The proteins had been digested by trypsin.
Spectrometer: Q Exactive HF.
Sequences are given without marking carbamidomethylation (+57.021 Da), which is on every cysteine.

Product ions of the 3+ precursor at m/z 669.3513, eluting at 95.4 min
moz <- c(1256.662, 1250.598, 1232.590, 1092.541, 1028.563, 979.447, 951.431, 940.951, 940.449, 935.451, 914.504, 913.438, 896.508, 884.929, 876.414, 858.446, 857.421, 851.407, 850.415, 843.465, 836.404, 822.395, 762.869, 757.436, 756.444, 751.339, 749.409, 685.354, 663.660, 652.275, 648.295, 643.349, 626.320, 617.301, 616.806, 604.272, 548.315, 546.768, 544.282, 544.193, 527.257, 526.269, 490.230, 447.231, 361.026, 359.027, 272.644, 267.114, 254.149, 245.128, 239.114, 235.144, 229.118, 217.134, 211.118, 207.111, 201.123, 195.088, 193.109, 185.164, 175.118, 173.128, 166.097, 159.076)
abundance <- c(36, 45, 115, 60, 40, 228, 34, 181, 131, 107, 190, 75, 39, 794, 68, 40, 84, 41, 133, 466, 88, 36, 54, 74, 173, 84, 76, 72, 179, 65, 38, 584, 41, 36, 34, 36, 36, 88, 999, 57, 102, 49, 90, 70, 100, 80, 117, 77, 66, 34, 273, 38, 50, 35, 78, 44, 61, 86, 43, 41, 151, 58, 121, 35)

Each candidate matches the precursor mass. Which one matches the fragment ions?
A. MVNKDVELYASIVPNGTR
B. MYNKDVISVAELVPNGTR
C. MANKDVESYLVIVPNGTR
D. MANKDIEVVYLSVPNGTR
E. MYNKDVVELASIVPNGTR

Final answer: E, MYNKDVVELASIVPNGTR. How many b and y ions does each candidate match? 11 for A, 9 for B, 7 for C, 6 for D and 16 for E.

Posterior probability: 99%
Assigned peaks:
175.12  y1
447.23  y4
544.28  y5
272.64  y5^2
643.35  y6
756.44  y7
843.47  y8
914.50  y9
652.28  b5
751.34  b6
850.42  b7
979.45  b8
490.23  b8^2
1092.54  b9
546.77  b9^2
1250.60  b11
526.27  y5-H2O
527.26  y5-NH3
626.32  y6-NH3
896.51  y9-H2O
1232.59  b11-H2O
616.81  b11-H2O^2
617.30  b11-NH3^2
857.42  b16-NH3^2
267.11  a2
159.08  internal AS
173.13  internal SI-CO
201.12  internal SI
229.12  internal VE